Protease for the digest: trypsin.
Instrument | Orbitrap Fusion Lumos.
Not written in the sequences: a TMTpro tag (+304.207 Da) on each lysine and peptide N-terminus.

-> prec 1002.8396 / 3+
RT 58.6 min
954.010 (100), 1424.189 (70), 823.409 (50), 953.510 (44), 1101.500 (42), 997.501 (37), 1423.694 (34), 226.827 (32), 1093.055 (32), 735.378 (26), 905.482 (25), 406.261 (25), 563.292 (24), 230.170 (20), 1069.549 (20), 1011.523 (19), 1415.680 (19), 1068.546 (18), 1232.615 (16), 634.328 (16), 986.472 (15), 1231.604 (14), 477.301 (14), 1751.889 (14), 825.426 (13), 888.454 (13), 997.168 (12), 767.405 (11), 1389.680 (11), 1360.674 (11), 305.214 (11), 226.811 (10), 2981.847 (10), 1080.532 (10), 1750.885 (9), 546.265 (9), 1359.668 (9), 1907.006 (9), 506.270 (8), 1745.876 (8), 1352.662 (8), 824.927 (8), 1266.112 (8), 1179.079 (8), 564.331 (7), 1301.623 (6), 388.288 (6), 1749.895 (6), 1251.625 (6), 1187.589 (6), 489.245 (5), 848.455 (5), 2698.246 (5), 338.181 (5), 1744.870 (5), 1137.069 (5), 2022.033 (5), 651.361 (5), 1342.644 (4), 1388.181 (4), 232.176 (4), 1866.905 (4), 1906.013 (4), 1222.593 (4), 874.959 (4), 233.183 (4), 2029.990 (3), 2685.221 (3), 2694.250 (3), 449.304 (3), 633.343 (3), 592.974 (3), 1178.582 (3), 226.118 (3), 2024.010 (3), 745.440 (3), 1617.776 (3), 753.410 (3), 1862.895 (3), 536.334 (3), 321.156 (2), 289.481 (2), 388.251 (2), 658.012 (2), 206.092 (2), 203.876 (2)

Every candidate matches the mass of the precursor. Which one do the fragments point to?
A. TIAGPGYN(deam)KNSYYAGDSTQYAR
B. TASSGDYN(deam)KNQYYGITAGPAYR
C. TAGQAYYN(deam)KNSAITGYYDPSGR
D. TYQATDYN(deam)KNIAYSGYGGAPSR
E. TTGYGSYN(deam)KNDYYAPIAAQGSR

Candidate B. Matches (b and y ions) = 1 for A, 22 for B, 3 for C, 1 for D and 4 for E.

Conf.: 99%
Peak identities: AGP internal (226.118); tag ion (305.214); y2-NH3 (321.156); y2 (338.181); b1 (406.261); a2 (449.304); b2 (477.301); y4-NH3 (489.245); y4 (506.270); a3 (536.334); y5-NH3 (546.265); y5 (563.292); b3 (564.331); y6 (634.328); b4 (651.361); y7 (735.378); b9++ (767.405); b6 (823.409); y8 (848.455); b11++ (888.454); y9 (905.482); y14++ (953.510); b7 (986.472); precursor-NH3+++ (997.168); precursor-NH3+++ iso1 (997.501); y10 (1068.546); y10 iso1 (1069.549); b8 (1101.500); y18++ (1178.582); y18++ iso1 (1179.079); y11 (1231.604); y11 iso1 (1232.615); y12-NH3 (1342.644); y12 (1359.668); y12 iso1 (1360.674); y14 (1906.013); y14 iso1 (1907.006)